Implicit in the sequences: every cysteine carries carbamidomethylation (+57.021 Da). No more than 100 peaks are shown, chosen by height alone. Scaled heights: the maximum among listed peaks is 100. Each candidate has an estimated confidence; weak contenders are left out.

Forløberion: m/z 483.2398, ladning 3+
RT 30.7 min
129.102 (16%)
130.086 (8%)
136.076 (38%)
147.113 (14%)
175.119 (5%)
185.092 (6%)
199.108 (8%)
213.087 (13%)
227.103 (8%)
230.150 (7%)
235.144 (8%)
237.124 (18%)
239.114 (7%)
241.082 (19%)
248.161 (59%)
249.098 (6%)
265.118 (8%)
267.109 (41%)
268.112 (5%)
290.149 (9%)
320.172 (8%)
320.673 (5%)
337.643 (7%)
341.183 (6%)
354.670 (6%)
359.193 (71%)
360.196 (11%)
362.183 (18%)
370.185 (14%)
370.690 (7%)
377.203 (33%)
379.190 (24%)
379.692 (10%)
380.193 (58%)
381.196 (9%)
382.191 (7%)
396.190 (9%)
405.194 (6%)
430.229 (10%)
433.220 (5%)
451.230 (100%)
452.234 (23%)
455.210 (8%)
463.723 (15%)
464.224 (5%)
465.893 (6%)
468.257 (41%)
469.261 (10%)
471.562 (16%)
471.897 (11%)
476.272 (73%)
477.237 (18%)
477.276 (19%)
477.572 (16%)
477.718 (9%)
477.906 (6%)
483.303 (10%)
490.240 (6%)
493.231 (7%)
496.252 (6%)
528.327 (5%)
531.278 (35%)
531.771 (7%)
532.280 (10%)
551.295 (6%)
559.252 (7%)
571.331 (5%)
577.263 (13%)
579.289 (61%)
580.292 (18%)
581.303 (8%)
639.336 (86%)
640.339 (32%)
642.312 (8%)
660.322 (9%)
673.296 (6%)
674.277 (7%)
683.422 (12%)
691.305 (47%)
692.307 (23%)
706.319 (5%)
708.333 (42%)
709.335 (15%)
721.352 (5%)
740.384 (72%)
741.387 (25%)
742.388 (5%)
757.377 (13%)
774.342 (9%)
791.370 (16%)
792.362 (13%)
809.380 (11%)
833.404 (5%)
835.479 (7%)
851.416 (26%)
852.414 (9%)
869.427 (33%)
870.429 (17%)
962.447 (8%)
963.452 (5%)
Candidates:
- HEIAQETYVETK (99%)
Modified residues: none
Formula: C63H98N16O23
Theoretical neutral mass: 1446.6991 Da
Error: -1.0 ppm
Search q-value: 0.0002
From protein: Uncharacterized protein (cbdbA1245, A0A916NZA8)
Location: 74-85
Precursor neutral mass: 1446.698 Da
Order not shown by the fragments: H1-E2
Peaks accounted for: 147.113 (y1 +K); 248.161 (y2 +T); 377.203 (y3 +E); 476.272 (y4 +V); 639.336 (y5 +Y); 320.172 (y5^2); 740.384 (y6 +T); 869.427 (y7 +E); 267.109 (b2 +HE); 380.193 (b3 +I); 451.230 (b4 +A); 579.289 (b5 +Q); 290.149 (b5^2); 708.333 (b6 +E); 354.670 (b6^2); 809.380 (b7 +T); 405.194 (b7^2); 129.102 (y1-18); 130.086 (y1-17); 230.150 (y2-18); 359.193 (y3-18); 851.416 (y7-18); 490.240 (y8-18^2); 249.098 (b2-18); 362.183 (b3-18); 433.220 (b4-18); 691.305 (b6-17); 791.370 (b7-18); 396.190 (b7-18^2); 477.718 (b8-18^2); 239.114 (a2); 551.295 (a5); 477.237 (prec-18^3); 237.124 (internal-TY-28); 265.118 (internal-TY); 493.231 (internal-ETYV); 136.076 (imm. Y); 268.112 (b2 13C); 320.673 (y5^2 13C); 360.196 (y3-18 13C); 381.196 (b3 13C); 452.234 (b4 13C); 477.276 (y4 13C); 477.572 (prec-18^3 13C); 477.906 (prec-18^3 13C2); 580.292 (b5 13C); 640.339 (y5 13C); 692.307 (b6-17 13C); 709.335 (b6 13C); 741.387 (y6 13C); 742.388 (y6 13C2); 852.414 (y7-18 13C); 870.429 (y7 13C)

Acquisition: The specimen is from Dehalococcoides mccartyi CBDB1. The study examines how the proteome and the lysine acetylome of the organohalide-respiring bacterium Dehalococcoides mccartyi strain CBDB1 change across growth phases when it grows on 1,2,3-trichlorobenzene. Triplicate cultures were harvested in exponential and stationary phase. A second experiment also covered the inoculum and a control culture without electron acceptor, alongside transcript quantification of reductive dehalogenase genes. Urea lysis with freeze/thaw and sonication, DTT/IAA, trypsin digestion, C18 desalting; acetyl-lysine peptides enriched with PTMScan antibody beads; nanoLC C18 100 min gradient, Orbitrap Fusion or Q Exactive HF, HCD data-dependent acquisition. Experimental condition: strain: CBDB1; material: cells; medium: carbonate-buffered synthetic medium with acetate, hydrogen and 1,2,3-trichlorobenzene. Digested with trypsin.